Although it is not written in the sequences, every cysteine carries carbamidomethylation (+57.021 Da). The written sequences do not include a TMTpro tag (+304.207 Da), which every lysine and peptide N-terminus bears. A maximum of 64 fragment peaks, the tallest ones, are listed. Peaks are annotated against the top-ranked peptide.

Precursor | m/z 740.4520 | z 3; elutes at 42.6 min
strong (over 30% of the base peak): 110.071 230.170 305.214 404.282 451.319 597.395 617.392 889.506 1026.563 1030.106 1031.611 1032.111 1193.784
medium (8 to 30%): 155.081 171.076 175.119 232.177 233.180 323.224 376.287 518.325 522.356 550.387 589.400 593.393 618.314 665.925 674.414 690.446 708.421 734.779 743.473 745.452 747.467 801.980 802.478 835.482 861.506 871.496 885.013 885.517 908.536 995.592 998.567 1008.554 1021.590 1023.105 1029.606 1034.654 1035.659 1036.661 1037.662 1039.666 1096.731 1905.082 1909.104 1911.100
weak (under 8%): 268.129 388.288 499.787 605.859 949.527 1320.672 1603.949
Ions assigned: 110.07: H immonium | 305.21: cleaved tag | 376.29: a1 | 404.28: b1 | 451.32: y1 | 518.33: b2 | 550.39: y2 | 589.40: a3 | 597.40: y5++ | 617.39: b3 | 665.93: y6++ | 674.41: b4 | 734.78: p-NH3+++ | 743.47: int(PNKV) | 745.45: b5 | 801.98: y10++ | 802.48: b6 | 835.48: b11++ | 861.51: a7 | 871.50: b7-H2O | 885.01: b12++ | 885.52: b12++ M+1 | 889.51: b7 | 908.54: y12++ | 998.57: a8 | 1008.55: b8-H2O | 1026.56: b8 | 1096.73: y4 | 1193.78: y5
Top candidate: VNVGAGSHPNKVK
Confidence: 99%
Modifications: only the fixed ones
Explained intensity: 53%
Backbone bonds with an ion: 11 of 12
Precursor neutral mass: 2218.334 Da
Order not fixed by the main ion series: N10-K11

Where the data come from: Biological source: Homo sapiens. Proteins were cut into peptides with trypsin. Measured on Orbitrap Exploris 480 (HCD).